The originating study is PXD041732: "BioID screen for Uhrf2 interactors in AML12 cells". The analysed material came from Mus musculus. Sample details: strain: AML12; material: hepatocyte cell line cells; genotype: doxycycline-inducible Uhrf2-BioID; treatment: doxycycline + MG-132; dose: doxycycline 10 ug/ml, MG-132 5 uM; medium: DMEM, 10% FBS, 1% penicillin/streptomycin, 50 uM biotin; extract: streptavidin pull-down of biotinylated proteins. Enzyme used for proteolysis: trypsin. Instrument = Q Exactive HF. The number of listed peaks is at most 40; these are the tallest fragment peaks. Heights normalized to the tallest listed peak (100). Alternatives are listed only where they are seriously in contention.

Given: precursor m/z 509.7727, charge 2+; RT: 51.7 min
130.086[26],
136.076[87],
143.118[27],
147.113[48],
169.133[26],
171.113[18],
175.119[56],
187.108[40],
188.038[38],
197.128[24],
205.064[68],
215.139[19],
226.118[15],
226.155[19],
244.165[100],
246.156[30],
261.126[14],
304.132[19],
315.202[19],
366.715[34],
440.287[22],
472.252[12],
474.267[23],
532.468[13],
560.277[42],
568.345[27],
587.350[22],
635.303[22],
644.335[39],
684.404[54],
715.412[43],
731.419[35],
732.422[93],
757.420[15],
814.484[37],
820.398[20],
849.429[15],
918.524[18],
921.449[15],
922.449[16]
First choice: GM(ox)VFGAPVPK, 99%
Mods: oxidation on M2
Chemical formula: C47H75N11O12S
Calculated mass: 1017.5317 Da
Bond coverage: 6 of 9
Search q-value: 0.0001
From protein: Structural maintenance of chromosomes flexible hinge domain-containing protein 1 (Smchd1, Q6P5D8)
Order taken from the database: G1-M2, G5-A6, P7-V8
Peak identities: {"130.086": "y1-NH3", "147.113": "y1", "205.064": "b2", "226.118": "int GAP", "226.155": "y2-H2O", "244.165": "y2", "304.132": "b3", "440.287": "y4", "568.345": "y6", "715.412": "y7", "814.484": "y8"}